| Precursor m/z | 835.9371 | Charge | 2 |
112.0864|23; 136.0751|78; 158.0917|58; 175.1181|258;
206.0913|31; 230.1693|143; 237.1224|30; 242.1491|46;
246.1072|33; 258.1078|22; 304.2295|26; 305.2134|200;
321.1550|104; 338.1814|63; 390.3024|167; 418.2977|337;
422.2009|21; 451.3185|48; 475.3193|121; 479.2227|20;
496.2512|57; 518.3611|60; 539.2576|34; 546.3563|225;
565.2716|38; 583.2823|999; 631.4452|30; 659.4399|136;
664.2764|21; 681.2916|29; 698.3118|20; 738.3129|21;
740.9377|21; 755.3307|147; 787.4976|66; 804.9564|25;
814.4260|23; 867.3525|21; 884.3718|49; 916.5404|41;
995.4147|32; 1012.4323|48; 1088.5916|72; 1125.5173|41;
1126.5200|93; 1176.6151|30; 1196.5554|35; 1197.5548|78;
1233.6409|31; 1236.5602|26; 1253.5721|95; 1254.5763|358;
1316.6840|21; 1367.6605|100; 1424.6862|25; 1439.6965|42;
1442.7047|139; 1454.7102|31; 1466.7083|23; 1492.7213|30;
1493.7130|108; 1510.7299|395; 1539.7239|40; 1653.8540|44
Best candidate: (+304.21)-LGALQEGDSGTYR, probability 0.99
Chemical formula: C65[13C]7H116N18[15N]2O25
Share of listed intensity explained: 64%
Bond coverage: 11 of 12
Organism: Mus musculus
Ions assigned:
- 112.0864: immonium R-NH3
- 136.0751: immonium Y
- 158.0917: y1-NH3
- 175.1181: y1
- 242.1491: int(LQ)
- 246.1072: int(SGT)
- 258.1078: int(QE)
- 305.2134: whole tag
- 321.1550: y2-NH3
- 338.1814: y2
- 390.3024: a1
- 418.2977: b1
- 422.2009: y3-NH3
- 475.3193: b2
- 479.2227: y4-NH3
- 496.2512: y4
- 518.3611: a3
- 546.3563: b3
- 565.2716: y5-H2O
- 583.2823: y5
- 631.4452: a4
- 659.4399: b4
- 698.3118: y6
- 755.3307: y7
- 787.4976: b5
- 867.3525: y8-NH3
- 884.3718: y8
- 916.5404: b6
- 1012.4323: y9
- 1088.5916: b8
- 1125.5173: y10
- 1196.5554: y11
- 1253.5721: y12

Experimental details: The sample originates from Mus musculus. Conditions of this sample: strain: C57BL/6J; genotype: wild type; mixed in run: ages 6, 15, 24 and 30 months. The enzyme used for digestion was trypsin. Measured on Orbitrap Fusion Lumos.